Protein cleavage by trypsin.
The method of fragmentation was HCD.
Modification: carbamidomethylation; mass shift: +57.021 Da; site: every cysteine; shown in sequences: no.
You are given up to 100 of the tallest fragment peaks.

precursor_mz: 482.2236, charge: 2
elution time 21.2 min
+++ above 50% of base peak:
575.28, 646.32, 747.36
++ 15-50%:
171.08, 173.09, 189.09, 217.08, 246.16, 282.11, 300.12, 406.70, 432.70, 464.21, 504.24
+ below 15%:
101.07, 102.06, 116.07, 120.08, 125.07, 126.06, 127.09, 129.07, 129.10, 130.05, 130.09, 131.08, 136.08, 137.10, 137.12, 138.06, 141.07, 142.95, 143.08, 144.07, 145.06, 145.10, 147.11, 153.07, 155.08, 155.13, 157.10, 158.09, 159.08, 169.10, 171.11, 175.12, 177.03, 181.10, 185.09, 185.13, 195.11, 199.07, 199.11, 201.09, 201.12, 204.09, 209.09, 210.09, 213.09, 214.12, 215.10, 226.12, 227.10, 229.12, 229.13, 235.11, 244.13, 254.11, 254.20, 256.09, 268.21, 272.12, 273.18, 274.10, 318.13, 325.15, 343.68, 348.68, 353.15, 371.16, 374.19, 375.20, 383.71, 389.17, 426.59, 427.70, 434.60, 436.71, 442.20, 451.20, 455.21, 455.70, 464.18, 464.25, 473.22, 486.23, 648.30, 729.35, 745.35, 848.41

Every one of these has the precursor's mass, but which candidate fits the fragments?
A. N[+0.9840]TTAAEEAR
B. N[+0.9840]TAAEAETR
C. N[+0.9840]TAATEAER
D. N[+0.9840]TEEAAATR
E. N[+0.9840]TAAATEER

Answer: A
The b and y ions that match come to 12 for A, 5 for B, 7 for C, 5 for D and 5 for E.

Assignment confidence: 99%
Peaks accounted for: imm E 102.06; int AA 143.08; int TA-CO 145.10; int TA-H2O 155.08; y1-NH3 158.09; int TA 173.09; y1 175.12; a2 189.09; b2-H2O 199.07; int AE 201.09; b2 217.08; int TAA-H2O 226.12; y2-NH3 229.13; int TAA 244.13; y2 246.16; int AAE-H2O 254.11; int AAE 272.12; b3-H2O 300.12; b3 318.13; b4-H2O 371.16; y7²⁺ 374.19; y3 375.20; b4 389.17; b5-H2O 442.20; prec-H2O²⁺ 473.22; y4-H2O 486.23; y4 504.24; y5 575.28; y6 646.32; y7-H2O 729.35; y7 747.36; y8 848.41